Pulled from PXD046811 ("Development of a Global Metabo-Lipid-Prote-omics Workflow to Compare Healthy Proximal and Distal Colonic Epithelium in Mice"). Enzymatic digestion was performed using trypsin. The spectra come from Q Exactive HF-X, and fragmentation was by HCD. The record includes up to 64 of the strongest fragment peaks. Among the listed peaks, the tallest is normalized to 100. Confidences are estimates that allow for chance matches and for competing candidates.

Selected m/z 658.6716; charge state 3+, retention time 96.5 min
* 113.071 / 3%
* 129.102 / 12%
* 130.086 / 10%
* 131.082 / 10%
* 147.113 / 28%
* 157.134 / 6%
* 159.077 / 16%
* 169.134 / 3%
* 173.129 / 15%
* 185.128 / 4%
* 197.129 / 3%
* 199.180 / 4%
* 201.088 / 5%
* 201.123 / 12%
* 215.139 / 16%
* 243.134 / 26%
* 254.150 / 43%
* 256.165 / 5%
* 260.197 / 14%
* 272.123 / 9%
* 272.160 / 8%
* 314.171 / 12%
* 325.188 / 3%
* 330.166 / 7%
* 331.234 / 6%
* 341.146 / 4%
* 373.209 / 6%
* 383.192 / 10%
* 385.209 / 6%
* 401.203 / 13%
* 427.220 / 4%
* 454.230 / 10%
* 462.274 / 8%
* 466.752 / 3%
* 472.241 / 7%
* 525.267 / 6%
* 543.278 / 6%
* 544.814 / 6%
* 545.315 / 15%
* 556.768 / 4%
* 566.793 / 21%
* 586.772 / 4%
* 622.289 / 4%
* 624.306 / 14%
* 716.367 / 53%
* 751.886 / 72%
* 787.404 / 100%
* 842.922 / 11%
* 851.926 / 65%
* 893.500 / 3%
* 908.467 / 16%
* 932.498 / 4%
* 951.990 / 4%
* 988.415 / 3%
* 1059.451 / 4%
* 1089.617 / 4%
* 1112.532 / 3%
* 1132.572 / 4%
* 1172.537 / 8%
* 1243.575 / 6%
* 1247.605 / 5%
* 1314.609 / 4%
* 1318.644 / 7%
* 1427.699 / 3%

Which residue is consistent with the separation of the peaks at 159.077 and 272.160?
The interval measures 113.083 and matches leucine or isoleucine (L/I), residue mass 113.084.

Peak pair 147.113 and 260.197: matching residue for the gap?
The gap equals 113.084 and corresponds to leucine or isoleucine (L/I), which has a residue mass of 113.084.

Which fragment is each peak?
y1 at 147.113; y2 at 260.197; y3 at 331.234; y4 at 462.274; y8 at 932.498; y8++ at 466.752; y10 at 1132.572; y10++ at 566.793; y11 at 1247.605; y11++ at 624.306; y12 at 1318.644; y13++ at 716.367; y14++ at 751.886; y15++ at 787.404; y16++ at 851.926; y17++ at 908.467; y18++ at 951.990; b2 at 159.077; b3 at 272.160; b4 at 401.203; b5 at 472.241; b6 at 543.278; y1-H2O at 129.102; y1-NH3 at 130.086; y16-H2O++ at 842.922; b3-H2O at 254.150; b4-H2O at 383.192; b5-H2O at 454.230; b6-H2O at 525.267; a2 at 131.082; a4 at 373.209; int. AI-CO at 157.134; int. SL-CO at 173.129; int. AI at 185.128; int. EA at 201.088; int. SL at 201.123; int. LE-CO at 215.139; int. LE at 243.134; int. AAI at 256.165; int. EAA at 272.123; int. LEA at 314.171; int. SLE at 330.166; int. LEAA at 385.209

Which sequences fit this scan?
ASLEAAIADAEQRGEMAIK
Probability: 99%